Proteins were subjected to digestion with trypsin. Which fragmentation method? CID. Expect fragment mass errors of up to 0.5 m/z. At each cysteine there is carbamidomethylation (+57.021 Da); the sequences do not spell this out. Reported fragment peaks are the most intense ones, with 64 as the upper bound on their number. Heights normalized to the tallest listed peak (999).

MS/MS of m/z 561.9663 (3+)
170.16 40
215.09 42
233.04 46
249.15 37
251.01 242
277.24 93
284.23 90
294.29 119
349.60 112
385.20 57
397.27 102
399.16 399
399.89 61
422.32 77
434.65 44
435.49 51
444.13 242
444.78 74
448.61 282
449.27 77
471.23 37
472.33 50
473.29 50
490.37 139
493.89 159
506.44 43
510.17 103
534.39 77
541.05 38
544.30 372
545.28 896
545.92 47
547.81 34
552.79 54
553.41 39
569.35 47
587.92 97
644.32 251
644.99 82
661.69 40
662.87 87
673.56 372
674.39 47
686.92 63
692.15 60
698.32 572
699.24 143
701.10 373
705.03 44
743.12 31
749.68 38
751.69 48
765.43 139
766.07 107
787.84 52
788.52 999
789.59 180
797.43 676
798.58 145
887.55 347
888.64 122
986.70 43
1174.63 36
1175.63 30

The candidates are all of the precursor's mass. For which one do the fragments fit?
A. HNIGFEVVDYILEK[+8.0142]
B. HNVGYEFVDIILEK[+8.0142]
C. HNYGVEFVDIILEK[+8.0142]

Answer: A

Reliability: very high
Assigned peaks: [(284.23, "y2"), (349.60, "b6^2+"), (397.27, "y3"), (399.16, "b7^2+"), (422.32, "b4"), (444.13, "y7^2+"), (448.61, "b8^2+"), (493.89, "y8^2+"), (506.44, "b9^2+"), (569.35, "b5"), (587.92, "b10^2+"), (644.32, "b11^2+"), (673.56, "y5"), (674.39, "y5 isotope"), (698.32, "b6"), (699.24, "b6 isotope"), (701.10, "b12^2+"), (788.52, "y6"), (789.59, "y6 isotope"), (797.43, "b7"), (798.58, "b7 isotope"), (887.55, "y7"), (888.64, "y7 isotope"), (986.70, "y8"), (1174.63, "b10"), (1175.63, "b10 isotope")]